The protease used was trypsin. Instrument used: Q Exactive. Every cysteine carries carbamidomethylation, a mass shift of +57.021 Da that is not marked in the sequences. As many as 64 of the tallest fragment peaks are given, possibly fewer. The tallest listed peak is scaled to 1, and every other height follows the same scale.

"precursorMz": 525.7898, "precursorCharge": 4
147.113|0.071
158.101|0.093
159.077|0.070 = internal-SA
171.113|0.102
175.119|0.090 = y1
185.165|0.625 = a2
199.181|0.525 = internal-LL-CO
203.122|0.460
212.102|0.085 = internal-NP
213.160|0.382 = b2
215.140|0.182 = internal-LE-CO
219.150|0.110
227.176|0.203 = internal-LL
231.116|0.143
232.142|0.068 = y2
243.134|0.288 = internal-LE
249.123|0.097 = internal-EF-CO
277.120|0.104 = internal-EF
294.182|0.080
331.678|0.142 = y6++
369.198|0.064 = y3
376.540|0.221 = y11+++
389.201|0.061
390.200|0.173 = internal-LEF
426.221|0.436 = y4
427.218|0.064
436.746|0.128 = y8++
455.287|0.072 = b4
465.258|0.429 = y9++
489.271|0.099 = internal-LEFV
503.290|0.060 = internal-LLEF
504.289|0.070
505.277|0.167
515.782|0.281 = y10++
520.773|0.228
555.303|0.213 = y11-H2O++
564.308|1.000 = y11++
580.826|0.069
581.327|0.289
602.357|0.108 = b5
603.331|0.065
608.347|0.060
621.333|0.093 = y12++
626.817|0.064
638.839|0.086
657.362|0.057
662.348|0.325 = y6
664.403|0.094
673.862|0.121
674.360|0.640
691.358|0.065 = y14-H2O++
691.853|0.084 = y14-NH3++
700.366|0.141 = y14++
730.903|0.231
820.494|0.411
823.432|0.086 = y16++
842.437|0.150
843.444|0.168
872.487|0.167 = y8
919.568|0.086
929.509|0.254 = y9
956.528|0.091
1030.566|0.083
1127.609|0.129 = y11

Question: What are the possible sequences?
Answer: VLLEFVSANPTGPLHVGHGR (confidence 0.99)

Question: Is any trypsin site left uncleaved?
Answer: No, none.

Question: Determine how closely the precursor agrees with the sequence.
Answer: The calculated m/z comes out at 525.7892, for an error of +1.2 ppm.